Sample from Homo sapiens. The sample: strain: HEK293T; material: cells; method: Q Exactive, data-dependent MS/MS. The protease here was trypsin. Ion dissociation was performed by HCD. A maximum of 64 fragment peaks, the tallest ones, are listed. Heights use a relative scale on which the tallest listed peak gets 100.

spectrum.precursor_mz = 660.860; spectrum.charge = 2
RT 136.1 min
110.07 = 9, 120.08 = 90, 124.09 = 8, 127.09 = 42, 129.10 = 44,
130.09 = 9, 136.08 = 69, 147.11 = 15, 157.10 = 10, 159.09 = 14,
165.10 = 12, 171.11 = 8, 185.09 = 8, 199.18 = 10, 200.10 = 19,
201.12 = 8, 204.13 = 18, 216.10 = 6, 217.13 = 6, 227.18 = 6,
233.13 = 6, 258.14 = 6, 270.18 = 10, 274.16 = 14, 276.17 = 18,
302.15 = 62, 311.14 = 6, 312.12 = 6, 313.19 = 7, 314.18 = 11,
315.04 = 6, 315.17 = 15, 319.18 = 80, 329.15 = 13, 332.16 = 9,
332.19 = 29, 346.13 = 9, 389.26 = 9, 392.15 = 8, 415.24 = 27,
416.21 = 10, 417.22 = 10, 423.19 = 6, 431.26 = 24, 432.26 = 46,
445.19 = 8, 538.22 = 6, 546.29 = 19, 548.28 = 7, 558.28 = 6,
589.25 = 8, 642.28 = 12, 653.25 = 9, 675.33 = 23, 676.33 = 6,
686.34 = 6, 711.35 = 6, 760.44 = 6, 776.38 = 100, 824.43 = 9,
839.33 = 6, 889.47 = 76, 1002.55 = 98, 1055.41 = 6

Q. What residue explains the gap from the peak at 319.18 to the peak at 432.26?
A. The peaks are 113.08 apart, matching leucine or isoleucine (L/I) with residue mass 113.08.

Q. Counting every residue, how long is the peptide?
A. Residue count: 11.

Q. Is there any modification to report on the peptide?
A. Yes. On the peptide: carbamylation on the N-terminus.

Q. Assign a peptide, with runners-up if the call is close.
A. (+43.01)-FKLITEDVQGK
Probability correct: 0.98
Alternatives: none

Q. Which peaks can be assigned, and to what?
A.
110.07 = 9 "none", 120.08 = 90 "Imm-F", 124.09 = 8 "none", 127.09 = 42 "none", 129.10 = 44 "y1-H2O",
130.09 = 9 "y1-NH3", 136.08 = 69 "none", 147.11 = 15 "y1", 157.10 = 10 "none", 159.09 = 14 "none",
165.10 = 12 "none", 171.11 = 8 "none", 185.09 = 8 "none", 199.18 = 10 "LI-CO internal", 200.10 = 19 "none",
201.12 = 8 "none", 204.13 = 18 "y2", 216.10 = 6 "none", 217.13 = 6 "none", 227.18 = 6 "LI internal",
233.13 = 6 "none", 258.14 = 6 "none", 270.18 = 10 "none", 274.16 = 14 "none", 276.17 = 18 "none",
302.15 = 62 "b2-NH3", 311.14 = 6 "none", 312.12 = 6 "none", 313.19 = 7 "none", 314.18 = 11 "y3-H2O",
315.04 = 6 "none", 315.17 = 15 "y3-NH3", 319.18 = 80 "b2", 329.15 = 13 "none", 332.16 = 9 "none",
332.19 = 29 "y3", 346.13 = 9 "TED internal", 389.26 = 9 "none", 392.15 = 8 "none", 415.24 = 27 "b3-NH3",
416.21 = 10 "none", 417.22 = 10 "none", 423.19 = 6 "none", 431.26 = 24 "y4", 432.26 = 46 "b3",
445.19 = 8 "TEDV internal", 538.22 = 6 "none", 546.29 = 19 "y5", 548.28 = 7 "none", 558.28 = 6 "none",
589.25 = 8 "none", 642.28 = 12 "none", 653.25 = 9 "none", 675.33 = 23 "y6", 676.33 = 6 "none",
686.34 = 6 "none", 711.35 = 6 "none", 760.44 = 6 "none", 776.38 = 100 "y7", 824.43 = 9 "none",
839.33 = 6 "none", 889.47 = 76 "y8", 1002.55 = 98 "y9", 1055.41 = 6 "none"

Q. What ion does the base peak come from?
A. The peak at m/z 776.38 comes from y7, that is, the last 7 residues (TEDVQGK), charge 1+.